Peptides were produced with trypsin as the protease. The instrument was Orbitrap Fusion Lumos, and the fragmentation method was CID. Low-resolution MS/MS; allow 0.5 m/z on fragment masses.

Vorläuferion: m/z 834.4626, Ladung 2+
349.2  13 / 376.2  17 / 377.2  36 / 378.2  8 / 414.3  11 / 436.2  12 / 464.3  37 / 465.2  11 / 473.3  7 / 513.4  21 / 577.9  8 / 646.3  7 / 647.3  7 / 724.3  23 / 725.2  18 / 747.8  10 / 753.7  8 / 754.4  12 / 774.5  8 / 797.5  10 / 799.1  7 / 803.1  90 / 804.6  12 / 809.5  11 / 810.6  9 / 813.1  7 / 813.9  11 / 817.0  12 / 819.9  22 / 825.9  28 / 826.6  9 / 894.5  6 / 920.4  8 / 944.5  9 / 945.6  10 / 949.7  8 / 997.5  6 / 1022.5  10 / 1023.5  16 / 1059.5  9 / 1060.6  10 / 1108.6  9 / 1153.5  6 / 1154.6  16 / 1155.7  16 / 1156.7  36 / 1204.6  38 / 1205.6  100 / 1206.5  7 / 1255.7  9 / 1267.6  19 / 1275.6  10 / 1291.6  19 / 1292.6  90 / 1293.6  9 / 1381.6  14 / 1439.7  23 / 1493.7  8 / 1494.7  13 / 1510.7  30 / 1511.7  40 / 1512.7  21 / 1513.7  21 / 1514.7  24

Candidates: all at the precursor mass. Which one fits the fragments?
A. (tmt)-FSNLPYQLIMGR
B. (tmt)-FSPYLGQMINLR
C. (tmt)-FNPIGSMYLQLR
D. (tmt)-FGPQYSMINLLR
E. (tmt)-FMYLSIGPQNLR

(B)
Matched b and y fragment ions: 7 for A, 12 for B, 4 for C, 6 for D and 6 for E.

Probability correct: 99%
Fragment ions: 349.2 is a1; 377.2 is b1; 378.2 is b1 13C; 436.2 is a2; 464.3 is b2; 465.2 is b2 13C; 724.3 is b4; 774.5 is y6; 894.5 is b6; 944.5 is y8; 1022.5 is b7; 1153.5 is b8; 1204.6 is y10; 1291.6 is y11; 1493.7 is b11